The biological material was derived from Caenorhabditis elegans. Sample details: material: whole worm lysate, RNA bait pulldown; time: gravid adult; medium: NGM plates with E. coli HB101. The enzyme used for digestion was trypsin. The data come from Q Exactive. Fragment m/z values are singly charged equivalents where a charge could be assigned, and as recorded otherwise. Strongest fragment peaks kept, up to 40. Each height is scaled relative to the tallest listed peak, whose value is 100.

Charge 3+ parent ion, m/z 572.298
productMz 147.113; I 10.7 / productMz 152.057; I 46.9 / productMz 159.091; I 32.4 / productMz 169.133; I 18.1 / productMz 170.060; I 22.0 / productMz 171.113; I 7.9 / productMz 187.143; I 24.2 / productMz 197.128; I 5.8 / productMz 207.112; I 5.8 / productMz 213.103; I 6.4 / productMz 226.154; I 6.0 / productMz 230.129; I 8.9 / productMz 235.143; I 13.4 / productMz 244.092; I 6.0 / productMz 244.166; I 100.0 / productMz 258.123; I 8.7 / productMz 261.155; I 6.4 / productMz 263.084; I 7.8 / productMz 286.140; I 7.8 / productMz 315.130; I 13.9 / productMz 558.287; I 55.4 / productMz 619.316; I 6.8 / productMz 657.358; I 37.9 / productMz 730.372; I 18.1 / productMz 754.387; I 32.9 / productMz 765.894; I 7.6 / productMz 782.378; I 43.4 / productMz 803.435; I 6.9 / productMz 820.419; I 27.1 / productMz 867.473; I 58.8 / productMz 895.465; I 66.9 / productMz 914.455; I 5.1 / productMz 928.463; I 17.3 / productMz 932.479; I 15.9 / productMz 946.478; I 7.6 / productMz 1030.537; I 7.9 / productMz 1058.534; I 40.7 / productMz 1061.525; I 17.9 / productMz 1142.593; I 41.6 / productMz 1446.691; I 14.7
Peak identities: 147.113 is y1, 244.166 is y2, 558.287 is y5, 657.358 is y6, 820.419 is y7, 619.316 is b5, 782.378 is b6, 895.465 is b7, 1058.534 is b8, 226.154 is y2-H2O, 207.112 is a2, 754.387 is a6, 867.473 is a7, 1030.537 is a8, 171.113 is internal VA, 244.092 is internal QD, 315.130 is internal AQD
Putative peptide: AYLRDYLYVAQDPK
Reliability: 0.99
Bonds covered: 7 of 13
Source protein: Probable 3-ketoacyl-CoA thiolase (hadb-1, P34255)
Protein positions: 309-322
Measured neutral mass: 1713.872 Da
Residues whose order the peaks leave open: A1-D5, A10-D12